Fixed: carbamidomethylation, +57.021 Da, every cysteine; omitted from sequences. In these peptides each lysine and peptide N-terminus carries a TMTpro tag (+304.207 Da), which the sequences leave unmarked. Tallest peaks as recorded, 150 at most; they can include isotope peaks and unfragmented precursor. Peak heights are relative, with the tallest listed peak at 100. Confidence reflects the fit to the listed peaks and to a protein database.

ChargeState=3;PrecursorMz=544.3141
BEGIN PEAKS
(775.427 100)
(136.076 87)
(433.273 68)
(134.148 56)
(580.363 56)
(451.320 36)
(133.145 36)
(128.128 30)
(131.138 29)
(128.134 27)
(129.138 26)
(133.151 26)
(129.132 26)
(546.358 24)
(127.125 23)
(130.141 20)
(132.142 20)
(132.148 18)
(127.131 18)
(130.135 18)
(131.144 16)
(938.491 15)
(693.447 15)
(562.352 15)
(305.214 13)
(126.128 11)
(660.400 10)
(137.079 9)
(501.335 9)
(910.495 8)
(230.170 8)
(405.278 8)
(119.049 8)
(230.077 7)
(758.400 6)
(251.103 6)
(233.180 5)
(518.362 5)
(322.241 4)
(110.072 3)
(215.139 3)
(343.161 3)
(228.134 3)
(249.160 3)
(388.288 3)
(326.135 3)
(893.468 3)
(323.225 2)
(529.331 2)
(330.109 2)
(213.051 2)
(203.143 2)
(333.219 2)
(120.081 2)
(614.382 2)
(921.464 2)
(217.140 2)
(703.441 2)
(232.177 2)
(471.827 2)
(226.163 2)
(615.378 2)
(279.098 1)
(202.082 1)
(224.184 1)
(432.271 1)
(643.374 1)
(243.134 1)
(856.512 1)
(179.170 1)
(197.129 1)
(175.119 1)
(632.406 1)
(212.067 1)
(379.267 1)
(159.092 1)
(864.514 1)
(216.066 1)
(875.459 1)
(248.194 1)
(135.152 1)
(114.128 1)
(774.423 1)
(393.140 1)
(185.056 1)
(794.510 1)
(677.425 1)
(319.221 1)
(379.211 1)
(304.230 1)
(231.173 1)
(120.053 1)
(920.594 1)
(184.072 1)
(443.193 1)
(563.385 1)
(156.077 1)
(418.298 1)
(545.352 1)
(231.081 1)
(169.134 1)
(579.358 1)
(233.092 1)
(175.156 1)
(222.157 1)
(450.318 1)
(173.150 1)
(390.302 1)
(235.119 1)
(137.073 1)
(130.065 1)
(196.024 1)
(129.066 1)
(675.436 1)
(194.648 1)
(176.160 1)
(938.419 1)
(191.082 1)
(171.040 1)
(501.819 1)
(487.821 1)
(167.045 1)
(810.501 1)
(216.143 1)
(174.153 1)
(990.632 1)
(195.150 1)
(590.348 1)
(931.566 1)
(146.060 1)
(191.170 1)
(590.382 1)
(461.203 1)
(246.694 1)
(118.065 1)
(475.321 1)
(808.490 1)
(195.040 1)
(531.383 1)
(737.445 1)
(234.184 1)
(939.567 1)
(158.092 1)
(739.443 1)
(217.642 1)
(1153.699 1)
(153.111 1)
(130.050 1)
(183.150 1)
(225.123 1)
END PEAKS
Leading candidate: QINDYIEK
Assignment confidence: 99%
PTMs: only the fixed ones
Formula: C61[13C]14H121N13[15N]4O22
Intensity explained: 89%
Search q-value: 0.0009
Protein match: Alpha-1-antitrypsin-like (LOC103056397, A0A9F5IN98)
Location: 170-177
Protein's organism: Python bivittatus
Observed mass: 1629.920 Da
Order not shown by the fragments: none
Assigned peaks: 126.128 is tag reporter, 127.125 is tag reporter, 127.131 is tag reporter, 128.128 is tag reporter, 128.134 is tag reporter, 129.132 is tag reporter, 129.138 is tag reporter, 130.135 is tag reporter, 130.141 is tag reporter, 131.138 is tag reporter, 131.144 is tag reporter, 132.142 is tag reporter, 132.148 is tag reporter, 133.145 is tag reporter, 133.151 is tag reporter, 134.148 is tag reporter, 135.152 is tag reporter, 136.076 is imm Y, 137.079 is imm Y isotope, 202.082 is internal ND-CO, 215.139 is internal IE-CO, 216.143 is internal IE-CO isotope, 225.123 is internal IE-H2O, 226.163 is y(1)++, 228.134 is internal IN, 230.077 is internal ND, 231.081 is internal ND isotope, 243.134 is internal IE, 251.103 is internal DY-CO, 279.098 is internal DY, 305.214 is cleaved tag, 343.161 is internal IND, 393.140 is internal NDY, 405.278 is a(1), 433.273 is b(1), 451.320 is y(1), 518.362 is a(2), 529.331 is b(2)-NH3, 546.358 is b(2), 562.352 is y(2)-H2O, 580.363 is y(2), 632.406 is a(3), 643.374 is b(3)-NH3, 660.400 is b(3), 675.436 is y(3)-H2O, 693.447 is y(3), 758.400 is b(4)-NH3, 775.427 is b(4), 856.512 is y(4), 910.495 is a(5), 921.464 is b(5)-NH3, 938.491 is b(5)

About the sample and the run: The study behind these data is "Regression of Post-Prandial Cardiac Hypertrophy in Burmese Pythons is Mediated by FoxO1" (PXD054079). The sample analysed here came from Python bivittatus. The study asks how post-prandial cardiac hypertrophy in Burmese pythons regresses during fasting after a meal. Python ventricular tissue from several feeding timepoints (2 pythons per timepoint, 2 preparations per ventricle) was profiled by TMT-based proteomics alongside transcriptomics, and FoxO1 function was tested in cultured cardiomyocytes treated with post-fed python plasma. Sample conditions: material: heart ventricle tissue; mixed: pooled feeding timepoints (TMT multiplex). Digestion enzyme: trypsin. Recorded on Q Exactive HF-X. Peaks come from MaxQuant's processed lists, in which most multiply charged fragments are given as 1+.